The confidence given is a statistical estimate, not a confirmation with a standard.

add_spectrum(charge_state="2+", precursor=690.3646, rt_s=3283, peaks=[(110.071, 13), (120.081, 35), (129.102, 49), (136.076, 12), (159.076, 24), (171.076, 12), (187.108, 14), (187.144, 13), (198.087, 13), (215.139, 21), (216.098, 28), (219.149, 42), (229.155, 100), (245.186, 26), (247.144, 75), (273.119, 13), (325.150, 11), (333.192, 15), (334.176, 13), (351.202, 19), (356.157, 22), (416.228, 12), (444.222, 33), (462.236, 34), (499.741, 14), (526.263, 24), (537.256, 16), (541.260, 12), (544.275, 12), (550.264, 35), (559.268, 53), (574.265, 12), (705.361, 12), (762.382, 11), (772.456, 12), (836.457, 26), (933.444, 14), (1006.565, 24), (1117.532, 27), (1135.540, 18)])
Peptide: TGGGTGLGKGM[Oxidation]TTLL (confidence 0.99)
Modified residues: oxidation on M11 | Molecular formula: C57H102N16O21S | Precursor error: +1.5 ppm | Matched intensity: 35% | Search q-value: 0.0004 | Protein match: 2,4-dienoyl-CoA reductase [(3E)-enoyl-CoA-producing], mitochondrial (DECR1, Q16698) | Residues: 65-79 | Taxon: Homo sapiens
Marked peaks:
* 245.19 = y2
* 836.46 = y8
* 1006.57 = y10
* 159.08 = b2
* 216.10 = b3
* 273.12 = b4
* 544.28 = b7
* 933.44 = b11
* 1135.54 = b13
* 772.46 = y8-64
* 198.09 = b3-18
* 356.16 = b5-18
* 526.26 = b7-18
* 1117.53 = b13-18
* 559.27 = b13-18(2+)

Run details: Organism of origin: Homo sapiens. The sample: extract: HLA-I bound peptides (immunoprecipitation). Enzyme field: none; sample not digested. Acquisition: HCD on Orbitrap Fusion Lumos.